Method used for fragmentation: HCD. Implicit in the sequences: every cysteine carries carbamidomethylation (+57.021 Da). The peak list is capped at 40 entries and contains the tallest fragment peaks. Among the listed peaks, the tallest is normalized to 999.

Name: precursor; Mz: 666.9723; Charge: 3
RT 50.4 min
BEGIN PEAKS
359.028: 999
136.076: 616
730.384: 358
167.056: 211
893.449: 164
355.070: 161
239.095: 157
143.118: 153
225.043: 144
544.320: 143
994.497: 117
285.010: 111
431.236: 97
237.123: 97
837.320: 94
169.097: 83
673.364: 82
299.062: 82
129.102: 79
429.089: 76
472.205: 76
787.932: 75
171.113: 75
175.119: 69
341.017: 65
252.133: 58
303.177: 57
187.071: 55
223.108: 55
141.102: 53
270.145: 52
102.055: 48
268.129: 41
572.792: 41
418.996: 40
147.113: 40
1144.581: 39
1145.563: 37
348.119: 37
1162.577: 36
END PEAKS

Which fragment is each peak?
175.119 y1, 303.177 y2, 431.236 y3, 544.320 y4, 673.364 y5, 730.384 y6, 893.449 y7, 994.497 y8, 1162.577 y10, 837.320 b8, 1144.581 y10-H2O, 1145.563 y10-NH3, 572.792 y10-H2O^2+, 348.119 b3-H2O, 223.108 a2, 141.102 int(PA-CO), 169.097 int(PA), 187.071 int(GE), 252.133 int(PAT-H2O), 270.145 int(PAT), 472.205 int(PSTGE), 102.055 imm. E, 136.076 imm. Y

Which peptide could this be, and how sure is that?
{"YSDPSTGEPATYGELQQR": "confident, 99%"}